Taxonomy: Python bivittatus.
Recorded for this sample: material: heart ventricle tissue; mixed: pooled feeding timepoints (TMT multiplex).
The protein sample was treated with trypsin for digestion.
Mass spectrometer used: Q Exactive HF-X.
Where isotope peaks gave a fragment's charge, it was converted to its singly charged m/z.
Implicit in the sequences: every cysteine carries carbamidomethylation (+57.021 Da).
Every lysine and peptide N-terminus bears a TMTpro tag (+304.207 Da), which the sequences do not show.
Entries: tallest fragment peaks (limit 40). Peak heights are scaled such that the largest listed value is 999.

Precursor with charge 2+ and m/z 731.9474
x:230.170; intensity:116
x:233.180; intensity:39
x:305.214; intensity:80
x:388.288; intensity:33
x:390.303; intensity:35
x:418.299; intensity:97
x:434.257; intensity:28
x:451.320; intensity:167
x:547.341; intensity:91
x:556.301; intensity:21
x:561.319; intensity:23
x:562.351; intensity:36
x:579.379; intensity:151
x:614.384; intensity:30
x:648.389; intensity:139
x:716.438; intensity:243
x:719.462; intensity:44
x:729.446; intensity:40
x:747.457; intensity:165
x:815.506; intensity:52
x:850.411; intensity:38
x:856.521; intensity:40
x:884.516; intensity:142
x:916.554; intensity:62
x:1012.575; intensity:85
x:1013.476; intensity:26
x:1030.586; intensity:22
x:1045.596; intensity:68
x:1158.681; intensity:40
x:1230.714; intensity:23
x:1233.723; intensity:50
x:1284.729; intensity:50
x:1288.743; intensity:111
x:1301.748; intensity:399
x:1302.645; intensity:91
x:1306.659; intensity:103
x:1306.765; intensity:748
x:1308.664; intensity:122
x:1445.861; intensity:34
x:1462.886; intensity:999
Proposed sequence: LETVHQK
Conf.: confident, 99%
Alternatives: none found
Monoisotopic mass: 1461.8801 Da
Cleavages seen: 6 of 6
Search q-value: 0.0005
Protein match: Plectin isoform X1 (LOC103048428, A0A9F3QTW4)
Protein positions: 872-878
Measured neutral mass: 1461.880 Da
Order not shown by the fragments: none
Peak identities:
x:230.170; intensity:116; id:?
x:233.180; intensity:39; id:?
x:305.214; intensity:80; id:intact tag
x:388.288; intensity:33; id:?
x:390.303; intensity:35; id:a1
x:418.299; intensity:97; id:b1
x:434.257; intensity:28; id:?
x:451.320; intensity:167; id:y1
x:547.341; intensity:91; id:b2
x:556.301; intensity:21; id:?
x:561.319; intensity:23; id:?
x:562.351; intensity:36; id:y2-NH3
x:579.379; intensity:151; id:y2
x:614.384; intensity:30; id:?
x:648.389; intensity:139; id:b3
x:716.438; intensity:243; id:y3
x:719.462; intensity:44; id:a4
x:729.446; intensity:40; id:b4-H2O
x:747.457; intensity:165; id:b4
x:815.506; intensity:52; id:y4
x:850.411; intensity:38; id:?
x:856.521; intensity:40; id:a5
x:884.516; intensity:142; id:b5
x:916.554; intensity:62; id:y5
x:1012.575; intensity:85; id:b6
x:1013.476; intensity:26; id:?
x:1030.586; intensity:22; id:?
x:1045.596; intensity:68; id:y6
x:1158.681; intensity:40; id:?
x:1230.714; intensity:23; id:?
x:1233.723; intensity:50; id:?
x:1284.729; intensity:50; id:?
x:1288.743; intensity:111; id:?
x:1301.748; intensity:399; id:?
x:1302.645; intensity:91; id:?
x:1306.659; intensity:103; id:?
x:1306.765; intensity:748; id:?
x:1308.664; intensity:122; id:?
x:1445.861; intensity:34; id:?
x:1462.886; intensity:999; id:p